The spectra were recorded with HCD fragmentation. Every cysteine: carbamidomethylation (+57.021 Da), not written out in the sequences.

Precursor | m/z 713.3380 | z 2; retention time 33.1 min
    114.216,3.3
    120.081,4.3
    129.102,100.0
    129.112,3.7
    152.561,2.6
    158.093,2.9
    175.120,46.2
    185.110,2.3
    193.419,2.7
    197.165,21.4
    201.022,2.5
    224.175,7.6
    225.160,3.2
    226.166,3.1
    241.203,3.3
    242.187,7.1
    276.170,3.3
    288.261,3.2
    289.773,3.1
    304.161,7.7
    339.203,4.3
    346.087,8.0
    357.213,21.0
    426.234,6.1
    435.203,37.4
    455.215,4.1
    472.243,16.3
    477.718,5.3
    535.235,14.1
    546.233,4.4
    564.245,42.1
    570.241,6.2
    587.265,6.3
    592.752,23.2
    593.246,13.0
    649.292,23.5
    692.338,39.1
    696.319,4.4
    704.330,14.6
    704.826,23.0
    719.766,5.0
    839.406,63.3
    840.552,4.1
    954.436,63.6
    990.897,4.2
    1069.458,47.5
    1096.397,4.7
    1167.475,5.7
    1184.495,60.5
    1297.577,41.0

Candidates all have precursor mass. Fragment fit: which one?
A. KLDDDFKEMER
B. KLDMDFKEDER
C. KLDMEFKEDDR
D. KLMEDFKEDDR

Best fit: A

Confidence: high, 99%
What each peak is: 120.08: imm F | 129.11: imm R | 158.09: y1-NH3 | 175.12: y1 | 224.18: b2-H2O | 225.16: b2-NH3 | 242.19: b2 | 276.17: FK internal | 304.16: y2 | 339.20: b3-H2O | 346.09: DDD internal | 357.21: b3 | 435.20: y3 | 455.22: b4-NH3 | 472.24: b4 | 477.72: y7 2+ | 535.24: y8 2+ | 546.23: y4-H2O | 564.25: y4 | 570.24: b5-NH3 | 587.27: b5 | 592.75: y9 2+ | 649.29: y10 2+ | 692.34: y5 | 704.33: prec-H2O 2+ | 704.83: prec-NH3 2+ | 839.41: y6 | 954.44: y7 | 1069.46: y8 | 1167.48: y9-NH3 | 1184.50: y9 | 1297.58: y10